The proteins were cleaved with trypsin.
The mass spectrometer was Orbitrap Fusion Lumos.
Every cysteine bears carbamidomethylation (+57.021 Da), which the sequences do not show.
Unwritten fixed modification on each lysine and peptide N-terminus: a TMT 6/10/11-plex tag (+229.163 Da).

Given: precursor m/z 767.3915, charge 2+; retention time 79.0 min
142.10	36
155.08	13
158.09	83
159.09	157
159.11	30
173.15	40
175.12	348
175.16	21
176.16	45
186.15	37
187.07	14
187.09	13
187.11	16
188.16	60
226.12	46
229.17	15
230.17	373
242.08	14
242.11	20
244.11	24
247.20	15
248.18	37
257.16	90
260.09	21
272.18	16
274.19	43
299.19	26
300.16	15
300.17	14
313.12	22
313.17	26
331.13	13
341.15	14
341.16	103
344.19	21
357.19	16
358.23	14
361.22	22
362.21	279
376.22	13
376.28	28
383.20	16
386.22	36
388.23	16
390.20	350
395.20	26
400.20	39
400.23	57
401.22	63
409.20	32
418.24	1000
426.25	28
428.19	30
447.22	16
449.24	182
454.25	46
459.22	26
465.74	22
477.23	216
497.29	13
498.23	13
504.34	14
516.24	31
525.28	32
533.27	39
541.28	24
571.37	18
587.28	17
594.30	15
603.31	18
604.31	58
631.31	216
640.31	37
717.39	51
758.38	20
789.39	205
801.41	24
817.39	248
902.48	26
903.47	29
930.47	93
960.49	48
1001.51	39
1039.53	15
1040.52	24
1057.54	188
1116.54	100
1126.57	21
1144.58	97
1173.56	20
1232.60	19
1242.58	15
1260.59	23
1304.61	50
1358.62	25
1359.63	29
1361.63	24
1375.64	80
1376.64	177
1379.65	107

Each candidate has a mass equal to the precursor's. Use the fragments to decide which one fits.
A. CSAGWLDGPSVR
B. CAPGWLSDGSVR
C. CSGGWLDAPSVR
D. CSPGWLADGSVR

CSPGWLADGSVR, option D.

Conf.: near certain
Peak annotations: 155.08 is int. PG; 158.09 is y1-NH3; 159.09 is Imm-W; 159.11 is int. SV-CO; 175.12 is y1; 187.07 is int. AD; 187.11 is int. SV; 230.17 is intact tag; 242.08 is int. DGS-H2O; 242.11 is int. SPG; 244.11 is int. GW; 257.16 is y2-NH3; 260.09 is int. DGS; 272.18 is int. WL-CO; 274.19 is y2; 300.16 is int. LAD; 300.17 is int. WL; 331.13 is int. ADGS; 341.16 is int. PGW; 344.19 is y3-NH3; 357.19 is int. GWL; 361.22 is y3; 362.21 is a1; 390.20 is b1; 400.23 is y4-H2O; 401.22 is y4-NH3; 418.24 is y4; 428.19 is int. SPGW; 449.24 is a2; 454.25 is int. PGWL; 459.22 is b2-H2O; 477.23 is b2; 516.24 is y5-NH3; 525.28 is int. PGWLA; 533.27 is y5; 587.28 is y6-NH3; 603.31 is a4; 604.31 is y6; 631.31 is b4; 640.31 is int. PGWLAD; 717.39 is y7; 758.38 is parent-H2O²⁺; 789.39 is a5; 817.39 is b5; 902.48 is a6; 903.47 is y8; 930.47 is b6; 960.49 is y9; 1001.51 is b7; 1039.53 is y10-H2O; 1040.52 is y10-NH3; 1057.54 is y10; 1116.54 is b8; 1126.57 is y11-H2O; 1144.58 is y11; 1173.56 is b9; 1232.60 is a10; 1242.58 is b10-H2O; 1260.59 is b10